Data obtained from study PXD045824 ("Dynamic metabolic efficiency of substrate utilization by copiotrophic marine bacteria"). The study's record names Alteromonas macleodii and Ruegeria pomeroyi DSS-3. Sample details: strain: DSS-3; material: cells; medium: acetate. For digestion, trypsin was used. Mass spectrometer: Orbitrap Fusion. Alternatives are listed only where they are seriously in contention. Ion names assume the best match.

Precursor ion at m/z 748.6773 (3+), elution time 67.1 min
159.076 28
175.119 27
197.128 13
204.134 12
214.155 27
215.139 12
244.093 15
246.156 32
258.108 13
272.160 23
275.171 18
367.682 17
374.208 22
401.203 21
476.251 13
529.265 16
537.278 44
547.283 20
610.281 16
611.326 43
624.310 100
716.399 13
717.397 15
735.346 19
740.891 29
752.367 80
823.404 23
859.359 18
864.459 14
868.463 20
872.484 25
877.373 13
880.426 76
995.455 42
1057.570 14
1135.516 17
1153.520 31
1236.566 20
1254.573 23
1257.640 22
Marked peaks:
* 624.31 = y(5)
* 752.37 = y(6)
* 880.43 = y(8)
* 537.28 = y(4)
* 995.46 = y(9)
* 246.16 = y(2)
* 1153.52 = y(11)
* 159.08 = b(2)
* 175.12 = y(1)
* 272.16 = b(3)
* 1254.57 = y(12)
* 823.40 = y(7)
* 401.20 = b(4)
* 1236.57 = y(12)-H2O
* 735.35 = y(6)-NH3
* 859.36 = b(8)-H2O
* 1135.52 = y(11)-H2O
* 367.68 = y(6)-H2O^2+
* 529.27 = b(5)
* 244.09 = internal-DGA
* 877.37 = b(8)
* 258.11 = internal-EQ
* 197.13 = internal-TL-H2O
* 215.14 = internal-TL
Hits: {"TGLEQSC(+57.02)TLTGTDGAQSYQAR": "99%"}
Modified residues: carbamidomethylation on C7
Elemental formula: C90H146N28O37S
Error: -1.1 ppm
Intensity explained: 69%
Protein's organism: Ruegeria pomeroyi